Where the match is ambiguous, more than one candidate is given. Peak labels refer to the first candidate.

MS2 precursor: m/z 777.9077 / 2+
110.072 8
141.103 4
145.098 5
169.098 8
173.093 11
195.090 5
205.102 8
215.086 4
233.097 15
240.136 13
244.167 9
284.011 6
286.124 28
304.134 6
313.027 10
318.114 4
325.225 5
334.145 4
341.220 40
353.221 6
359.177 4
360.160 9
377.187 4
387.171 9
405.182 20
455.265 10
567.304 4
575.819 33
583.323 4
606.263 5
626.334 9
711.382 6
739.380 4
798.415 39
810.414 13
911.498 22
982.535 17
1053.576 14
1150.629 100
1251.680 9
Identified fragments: 244.167 [y2+], 341.220 [y3+], 455.265 [y4+], 583.323 [y5+], 711.382 [y6+], 798.415 [y7+], 911.498 [y8+], 982.535 [y9+], 1053.576 [y10+], 1150.629 [y11+], 575.819 [y11++], 1251.680 [y12+], 173.093 [b2+], 304.134 [b3+], 405.182 [b4+], 567.304 [y11-NH3++], 286.124 [b3-H2O+], 387.171 [b4-H2O+], 739.380 [b8-H2O+], 145.098 [a2+], 377.187 [a4+], 141.103 [PA-CO internal], 169.098 [PA internal], 205.102 [TM-CO internal], 215.086 [TM-H2O internal], 233.097 [TM internal], 240.136 [PAA internal], 334.145 [TMT internal], 353.221 [PAAI internal]
Best match: ATMTPAAISQQNPPK, secure
Modifications: none | Chemical formula: C66H111N19O22S | Mass error: +8.8 ppm | Share of listed intensity explained: 85% | Bond coverage: 12 of 14 | Order not fixed by the main ion series: A1-T2, P14-K15

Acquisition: The sample comes from Homo sapiens. Fragment ions were generated by HCD.